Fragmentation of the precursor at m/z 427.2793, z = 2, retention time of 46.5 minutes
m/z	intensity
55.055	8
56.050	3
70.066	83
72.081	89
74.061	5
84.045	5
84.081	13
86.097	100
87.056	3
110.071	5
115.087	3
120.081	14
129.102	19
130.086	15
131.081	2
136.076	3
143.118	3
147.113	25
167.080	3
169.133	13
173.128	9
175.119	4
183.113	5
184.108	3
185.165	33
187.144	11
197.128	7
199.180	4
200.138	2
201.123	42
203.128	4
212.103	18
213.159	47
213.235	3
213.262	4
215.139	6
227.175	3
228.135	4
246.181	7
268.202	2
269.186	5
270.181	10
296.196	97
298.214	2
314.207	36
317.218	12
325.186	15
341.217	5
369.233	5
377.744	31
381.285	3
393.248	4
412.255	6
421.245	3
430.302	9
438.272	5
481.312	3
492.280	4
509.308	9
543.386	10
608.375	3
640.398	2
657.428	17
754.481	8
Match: VPNLLAVK 99%
Mass error: +0.9 ppm
Explained intensity: 58%
Bonds covered: 7 of 7
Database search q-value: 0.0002
Taxon: Fructobacillus tropaeoli
Measured neutral mass: 852.544 Da
Order taken from the database: none
Peak labels:
55.055	8	unassigned
56.050	3	unassigned
70.066	83	immonium P
72.081	89	immonium V
74.061	5	unassigned
84.045	5	unassigned
84.081	13	immonium K-NH3
86.097	100	immonium L/I
87.056	3	immonium N
110.071	5	unassigned
115.087	3	unassigned
120.081	14	unassigned
129.102	19	y1-H2O
130.086	15	y1-NH3
131.081	2	unassigned
136.076	3	unassigned
143.118	3	unassigned
147.113	25	y1
167.080	3	unassigned
169.133	13	a2
173.128	9	unassigned
175.119	4	unassigned
183.113	5	unassigned
184.108	3	int. PN-CO
185.165	33	unassigned
187.144	11	unassigned
197.128	7	b2
199.180	4	int. LL-CO
200.138	2	int. NL-CO
201.123	42	unassigned
203.128	4	unassigned
212.103	18	int. PN
213.159	47	unassigned
213.235	3	unassigned
213.262	4	unassigned
215.139	6	unassigned
227.175	3	int. LL
228.135	4	int. NL
246.181	7	y2
268.202	2	unassigned
269.186	5	unassigned
270.181	10	unassigned
296.196	97	unassigned
298.214	2	int. LLA
314.207	36	unassigned
317.218	12	y3
325.186	15	int. PNL
341.217	5	int. NLL
369.233	5	y7-NH3 2+
377.744	31	y7 2+
381.285	3	unassigned
393.248	4	unassigned
412.255	6	int. NLLA
421.245	3	unassigned
430.302	9	y4
438.272	5	int. PNLL
481.312	3	unassigned
492.280	4	unassigned
509.308	9	int. PNLLA
543.386	10	y5
608.375	3	b6
640.398	2	y6-NH3
657.428	17	y6
754.481	8	y7

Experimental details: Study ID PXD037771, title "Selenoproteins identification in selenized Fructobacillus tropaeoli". The biological material was derived from Fructobacillus tropaeoli. Sample conditions: strain: CRL 2034; material: cell-free extract; medium: MRSf; time: 24 h growth; extract: size-exclusion chromatography selenium peak fraction, trypsin digest. Digestion enzyme: trypsin. Instrument = Q Exactive HF; fragmentation = HCD.